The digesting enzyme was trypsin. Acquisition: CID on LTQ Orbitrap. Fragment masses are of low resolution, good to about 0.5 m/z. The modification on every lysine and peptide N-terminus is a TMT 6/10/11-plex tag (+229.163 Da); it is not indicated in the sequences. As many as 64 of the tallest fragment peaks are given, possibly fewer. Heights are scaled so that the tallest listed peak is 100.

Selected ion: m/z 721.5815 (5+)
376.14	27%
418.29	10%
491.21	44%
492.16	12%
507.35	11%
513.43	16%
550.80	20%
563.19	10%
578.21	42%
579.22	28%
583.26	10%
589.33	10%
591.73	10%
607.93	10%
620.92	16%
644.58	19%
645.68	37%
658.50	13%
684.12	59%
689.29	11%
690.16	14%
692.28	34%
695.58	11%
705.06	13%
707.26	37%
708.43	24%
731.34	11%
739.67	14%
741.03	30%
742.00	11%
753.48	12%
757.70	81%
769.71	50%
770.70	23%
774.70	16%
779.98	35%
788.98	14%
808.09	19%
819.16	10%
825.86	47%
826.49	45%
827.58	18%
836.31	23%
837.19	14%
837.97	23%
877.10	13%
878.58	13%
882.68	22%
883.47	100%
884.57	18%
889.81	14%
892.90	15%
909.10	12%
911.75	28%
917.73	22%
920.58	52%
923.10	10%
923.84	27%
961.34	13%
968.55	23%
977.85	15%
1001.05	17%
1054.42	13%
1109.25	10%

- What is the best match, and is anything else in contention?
  FQEHLQLQNLGINPANIGFSTLTMESDK (0.99)

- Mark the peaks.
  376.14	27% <y1>
418.29	10% <n/a>
491.21	44% <y2>
492.16	12% <y2 13C>
507.35	11% <n/a>
513.43	16% <n/a>
550.80	20% <n/a>
563.19	10% <b7++>
578.21	42% <y3>
579.22	28% <n/a>
583.26	10% <n/a>
589.33	10% <n/a>
591.73	10% <n/a>
607.93	10% <n/a>
620.92	16% <n/a>
644.58	19% <n/a>
645.68	37% <n/a>
658.50	13% <n/a>
684.12	59% <b9++>
689.29	11% <y4-H2O>
690.16	14% <n/a>
692.28	34% <n/a>
695.58	11% <n/a>
705.06	13% <n/a>
707.26	37% <y4>
708.43	24% <n/a>
731.34	11% <n/a>
739.67	14% <n/a>
741.03	30% <b10++>
742.00	11% <n/a>
753.48	12% <n/a>
757.70	81% <n/a>
769.71	50% <n/a>
770.70	23% <n/a>
774.70	16% <n/a>
779.98	35% <n/a>
788.98	14% <n/a>
808.09	19% <n/a>
819.16	10% <n/a>
825.86	47% <b12++>
826.49	45% <n/a>
827.58	18% <n/a>
836.31	23% <y13++>
837.19	14% <n/a>
837.97	23% <n/a>
877.10	13% <n/a>
878.58	13% <n/a>
882.68	22% <n/a>
883.47	100% <b13++>
884.57	18% <n/a>
889.81	14% <n/a>
892.90	15% <n/a>
909.10	12% <n/a>
911.75	28% <n/a>
917.73	22% <n/a>
920.58	52% <y15++>
923.10	10% <n/a>
923.84	27% <n/a>
961.34	13% <n/a>
968.55	23% <n/a>
977.85	15% <y16++>
1001.05	17% <n/a>
1054.42	13% <n/a>
1109.25	10% <b18++>

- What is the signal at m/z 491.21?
  What appears at m/z 491.21 is y2, namely the last 2 residues (DK), charge 1+.